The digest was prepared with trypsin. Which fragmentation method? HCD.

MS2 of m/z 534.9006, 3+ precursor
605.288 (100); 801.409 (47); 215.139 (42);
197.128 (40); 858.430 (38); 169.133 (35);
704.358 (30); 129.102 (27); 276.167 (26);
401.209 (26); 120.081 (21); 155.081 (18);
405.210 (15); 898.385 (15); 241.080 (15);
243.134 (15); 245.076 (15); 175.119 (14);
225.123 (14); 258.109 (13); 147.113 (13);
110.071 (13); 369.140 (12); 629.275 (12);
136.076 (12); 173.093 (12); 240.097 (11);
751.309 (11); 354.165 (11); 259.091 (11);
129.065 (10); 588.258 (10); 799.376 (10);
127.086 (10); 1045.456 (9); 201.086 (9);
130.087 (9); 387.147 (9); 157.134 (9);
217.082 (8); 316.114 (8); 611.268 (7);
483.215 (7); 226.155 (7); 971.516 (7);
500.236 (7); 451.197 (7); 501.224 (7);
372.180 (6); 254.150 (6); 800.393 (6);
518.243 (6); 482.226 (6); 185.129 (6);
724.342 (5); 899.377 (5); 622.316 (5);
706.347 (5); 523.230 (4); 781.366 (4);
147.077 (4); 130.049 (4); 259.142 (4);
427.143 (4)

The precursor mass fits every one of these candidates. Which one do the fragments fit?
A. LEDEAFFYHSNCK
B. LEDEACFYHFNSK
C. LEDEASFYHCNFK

A; LEDEAFFYHSNCK.

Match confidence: 0.99
Assignments: y1 (147.113) | y4 (451.197) | y5 (588.258) | y6 (751.309) | y7 (898.385) | y8 (1045.456) | y8^2+ (523.230) | b2 (243.134) | y1-H2O (129.102) | y1-NH3 (130.087) | b2-H2O (225.123) | b10-H2O^2+ (611.268) | a2 (215.139) | int. DEA (316.114) | immonium H (110.071) | immonium F (120.081) | immonium Y (136.076)